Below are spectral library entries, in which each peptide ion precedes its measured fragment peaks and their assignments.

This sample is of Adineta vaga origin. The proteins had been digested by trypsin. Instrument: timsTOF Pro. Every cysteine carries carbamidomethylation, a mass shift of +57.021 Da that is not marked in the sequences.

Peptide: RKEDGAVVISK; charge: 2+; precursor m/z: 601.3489
mz:331.159; intensity:1
mz:343.185; intensity:1
mz:348.230; intensity:1
mz:353.214; intensity:1
mz:364.714; intensity:2
mz:378.702; intensity:2; ann:b7++
mz:404.696; intensity:1
mz:414.240; intensity:1; ann:b3
mz:446.301; intensity:2; ann:y4
mz:460.310; intensity:1
mz:462.234; intensity:1
mz:470.785; intensity:2
mz:486.219; intensity:1
mz:507.253; intensity:1
mz:515.759; intensity:1
mz:529.277; intensity:2; ann:b4
mz:545.754; intensity:1
mz:549.200; intensity:2
mz:557.708; intensity:1
mz:560.767; intensity:1
mz:569.272; intensity:3; ann:b5-NH3
mz:569.772; intensity:3
mz:583.848; intensity:1
mz:584.274; intensity:1
mz:592.291; intensity:1
mz:629.342; intensity:1; ann:a6
mz:649.282; intensity:2
mz:657.334; intensity:1; ann:b6
mz:673.417; intensity:1; ann:y7
mz:728.412; intensity:3; ann:a7
mz:742.378; intensity:1
mz:756.405; intensity:10; ann:b7
mz:782.359; intensity:1
mz:827.472; intensity:4; ann:a8
mz:831.432; intensity:1
mz:844.431; intensity:1
mz:855.471; intensity:19; ann:b8
mz:869.480; intensity:1
mz:871.429; intensity:1
mz:897.483; intensity:1
mz:940.556; intensity:3; ann:a9
mz:962.414; intensity:3
mz:968.547; intensity:6; ann:b9
mz:970.566; intensity:2
mz:1045.596; intensity:3; ann:y10
mz:1183.672; intensity:4
mz:1201.528; intensity:18
mz:1201.694; intensity:100; ann:precursor
mz:1203.610; intensity:20
mz:5000.000; intensity:4
Estimated confidence: 99%

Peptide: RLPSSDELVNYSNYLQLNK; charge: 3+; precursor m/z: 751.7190
mz:322.155; intensity:24
mz:350.151; intensity:14
mz:502.299; intensity:23; ann:y4
mz:510.255; intensity:8
mz:541.312; intensity:10; ann:b5
mz:589.285; intensity:11
mz:615.384; intensity:16; ann:y5
mz:627.256; intensity:9
mz:637.818; intensity:11; ann:b11++
mz:656.335; intensity:18; ann:b6
mz:676.315; intensity:9
mz:685.686; intensity:8
mz:727.342; intensity:11
mz:778.447; intensity:11; ann:y6
mz:785.379; intensity:78; ann:b7
mz:868.422; intensity:9
mz:870.460; intensity:11
mz:874.459; intensity:8
mz:880.453; intensity:11; ann:b8-H2O
mz:892.486; intensity:27; ann:y7
mz:898.464; intensity:90; ann:b8
mz:946.913; intensity:9
mz:979.526; intensity:57; ann:y8
mz:996.539; intensity:17
mz:997.535; intensity:36; ann:b9
mz:1111.571; intensity:18; ann:b10
mz:1142.586; intensity:14; ann:y9
mz:1255.621; intensity:10
mz:1256.631; intensity:12; ann:y10
mz:1257.629; intensity:15; ann:y10 M+1
mz:1302.637; intensity:13
mz:1403.718; intensity:8
mz:1416.644; intensity:16
mz:1451.781; intensity:11
mz:1457.708; intensity:8; ann:b13-H2O
mz:1476.710; intensity:10
mz:1519.815; intensity:19
mz:1532.672; intensity:30
mz:1617.829; intensity:15
mz:1631.742; intensity:56
mz:1638.767; intensity:8; ann:b14
mz:1665.844; intensity:9
mz:1752.879; intensity:8
mz:1794.808; intensity:43
mz:1799.920; intensity:11
mz:1827.905; intensity:9
mz:1896.963; intensity:9
mz:1908.864; intensity:92
mz:1923.978; intensity:83
mz:2010.005; intensity:89
mz:2094.941; intensity:19
mz:2140.038; intensity:25
mz:2233.038; intensity:9
mz:2235.144; intensity:27
mz:2251.150; intensity:19
mz:2253.104; intensity:100
mz:2254.269; intensity:13
mz:2255.008; intensity:31
mz:2259.066; intensity:12
mz:2260.204; intensity:85
mz:4487.456; intensity:11
mz:4506.548; intensity:9
mz:4977.693; intensity:8
mz:5000.000; intensity:33
Estimated confidence: 99%

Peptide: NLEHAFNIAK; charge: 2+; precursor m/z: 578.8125
mz:267.110; intensity:8; ann:internal EH
mz:356.172; intensity:5; ann:internal HAF
mz:357.173; intensity:20
mz:357.180; intensity:13; ann:b3
mz:439.203; intensity:6
mz:446.241; intensity:7; ann:internal AFNI
mz:454.228; intensity:6
mz:470.216; intensity:15; ann:internal HAFN
mz:477.210; intensity:6; ann:b4-NH3
mz:494.238; intensity:18; ann:b4
mz:513.290; intensity:12
mz:537.278; intensity:11; ann:a5
mz:543.257; intensity:6
mz:547.266; intensity:6; ann:b5-H2O
mz:548.247; intensity:6; ann:b5-NH3
mz:555.306; intensity:12
mz:565.274; intensity:33; ann:b5
mz:570.299; intensity:11; ann:precursor-NH3++
mz:570.796; intensity:12; ann:precursor-NH3++ M+1
mz:571.737; intensity:5
mz:589.333; intensity:6
mz:592.345; intensity:35; ann:y5
mz:595.263; intensity:7
mz:599.260; intensity:21
mz:633.304; intensity:8
mz:654.331; intensity:11
mz:660.372; intensity:11
mz:662.360; intensity:8
mz:663.386; intensity:45; ann:y6
mz:672.348; intensity:5
mz:677.338; intensity:11
mz:684.354; intensity:11
mz:690.313; intensity:8
mz:694.330; intensity:14; ann:b6-H2O
mz:695.315; intensity:7; ann:b6-NH3
mz:712.342; intensity:49; ann:b6
mz:722.328; intensity:12
mz:731.404; intensity:33
mz:781.363; intensity:5
mz:783.383; intensity:10
mz:785.408; intensity:11
mz:789.387; intensity:17
mz:798.391; intensity:17; ann:a7
mz:800.442; intensity:55; ann:y7
mz:801.440; intensity:72
mz:809.360; intensity:15; ann:b7-NH3
mz:826.385; intensity:98; ann:b7
mz:826.390; intensity:10
mz:894.452; intensity:15
mz:898.446; intensity:7
mz:911.480; intensity:6; ann:y8-H2O
mz:911.484; intensity:9
mz:915.532; intensity:47
mz:921.450; intensity:7; ann:b8-H2O
mz:929.487; intensity:77; ann:y8
mz:936.452; intensity:17
mz:939.470; intensity:44; ann:b8
mz:1009.516; intensity:11
mz:1028.523; intensity:10
mz:1042.574; intensity:12; ann:y9
mz:1052.560; intensity:28
mz:1156.613; intensity:100; ann:precursor
mz:1156.700; intensity:6
mz:3986.388; intensity:5
Estimated confidence: 99%

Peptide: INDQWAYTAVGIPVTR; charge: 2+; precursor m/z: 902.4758
mz:343.162; intensity:11; ann:b3
mz:358.138; intensity:5; ann:internal NDQ
mz:360.187; intensity:8
mz:455.264; intensity:5; ann:y4-NH3
mz:471.220; intensity:24; ann:b4
mz:472.290; intensity:100; ann:y4
mz:473.220; intensity:4
mz:501.214; intensity:5
mz:544.217; intensity:14; ann:internal NDQW
mz:585.374; intensity:14; ann:y5
mz:589.276; intensity:5
mz:593.273; intensity:5
mz:595.259; intensity:10
mz:598.230; intensity:6
mz:612.279; intensity:7
mz:615.254; intensity:24
mz:629.305; intensity:13; ann:a5
mz:640.270; intensity:7; ann:b5-NH3
mz:642.297; intensity:4
mz:642.394; intensity:81; ann:y6
mz:657.300; intensity:37; ann:b5
mz:683.313; intensity:5
mz:690.333; intensity:4
mz:705.334; intensity:7
mz:711.307; intensity:12; ann:b6-NH3
mz:728.339; intensity:28; ann:b6
mz:741.448; intensity:8
mz:741.464; intensity:54; ann:y7
mz:799.385; intensity:4
mz:812.500; intensity:46; ann:y8
mz:817.383; intensity:5
mz:829.377; intensity:4
mz:846.418; intensity:4
mz:863.363; intensity:4
mz:873.377; intensity:4
mz:891.396; intensity:20; ann:b7
mz:893.461; intensity:7; ann:precursor-H2O++
mz:913.547; intensity:88; ann:y9
mz:937.505; intensity:7
mz:974.431; intensity:8; ann:b8-H2O
mz:976.457; intensity:6
mz:992.440; intensity:4; ann:b8
mz:993.458; intensity:5
mz:1034.573; intensity:13
mz:1045.471; intensity:13; ann:b9-H2O
mz:1063.484; intensity:5; ann:b9
mz:1076.611; intensity:63; ann:y10
mz:1145.543; intensity:6
mz:1147.649; intensity:54; ann:y11
mz:1163.559; intensity:5
mz:1192.656; intensity:4
mz:1204.570; intensity:4
mz:1219.579; intensity:8; ann:b11
mz:1332.659; intensity:9; ann:b12
mz:1333.732; intensity:14; ann:y12
mz:1784.918; intensity:12
mz:1801.914; intensity:73
mz:1804.809; intensity:18
mz:2171.125; intensity:10
mz:2356.215; intensity:5
mz:2711.379; intensity:13
mz:3650.956; intensity:5
mz:4515.514; intensity:6
mz:5000.000; intensity:43
Estimated confidence: 99%